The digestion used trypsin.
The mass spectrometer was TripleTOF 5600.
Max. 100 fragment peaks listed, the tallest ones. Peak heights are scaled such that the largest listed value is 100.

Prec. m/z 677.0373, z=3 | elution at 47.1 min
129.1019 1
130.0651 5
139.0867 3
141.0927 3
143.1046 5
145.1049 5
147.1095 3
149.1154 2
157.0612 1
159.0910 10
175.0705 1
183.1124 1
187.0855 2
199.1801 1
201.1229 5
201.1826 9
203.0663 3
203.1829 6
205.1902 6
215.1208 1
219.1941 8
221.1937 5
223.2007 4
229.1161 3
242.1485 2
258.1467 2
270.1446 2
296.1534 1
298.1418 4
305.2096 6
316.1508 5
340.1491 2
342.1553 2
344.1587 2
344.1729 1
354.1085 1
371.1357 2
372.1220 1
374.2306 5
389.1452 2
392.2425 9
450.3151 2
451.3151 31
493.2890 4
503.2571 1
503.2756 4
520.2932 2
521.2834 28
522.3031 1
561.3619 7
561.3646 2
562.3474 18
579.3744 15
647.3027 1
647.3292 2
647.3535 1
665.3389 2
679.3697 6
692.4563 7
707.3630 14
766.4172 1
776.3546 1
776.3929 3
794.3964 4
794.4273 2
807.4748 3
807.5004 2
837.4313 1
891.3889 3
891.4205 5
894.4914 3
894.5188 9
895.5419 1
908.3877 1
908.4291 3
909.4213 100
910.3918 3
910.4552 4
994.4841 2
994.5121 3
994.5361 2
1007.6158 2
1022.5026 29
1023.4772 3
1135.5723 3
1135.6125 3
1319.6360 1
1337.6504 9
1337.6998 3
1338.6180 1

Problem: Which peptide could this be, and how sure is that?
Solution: (itraq8)-SEWSDLLSDLQK(itraq8) (99%)

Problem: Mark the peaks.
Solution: y1 = 451.3151 | y2 = 579.3744 | y3 = 692.4563 | y5 = 894.5188 | b1 = 392.2425 | b2 = 521.2834 | b3 = 707.3630 | b4 = 794.3964 | b5 = 909.4213 | b6 = 1022.5026 | b9 = 1337.6504 | y2-H2O = 561.3646 | y2-NH3 = 562.3474 | b2-H2O = 503.2756 | b4-H2O = 776.3929 | b5-H2O = 891.4205 | b9-H2O = 1319.6360 | a2 = 493.2890 | a3 = 679.3697 | a6 = 994.5121 | int(SD-CO) = 175.0705 | int(LS-H2O) = 183.1124 | int(LS) = 201.1229 | int(SD) = 203.0663 | int(DL) = 229.1161 | int(LQ) = 242.1485 | int(SDL) = 316.1508 | int(WSD-H2O) = 371.1357 | int(WSD) = 389.1452 | immonium W = 159.0910 | whole tag = 305.2096

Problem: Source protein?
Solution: ATP-dependent 6-phosphofructokinase (PFKM, A0ABI8AH60), residues 207 to 218.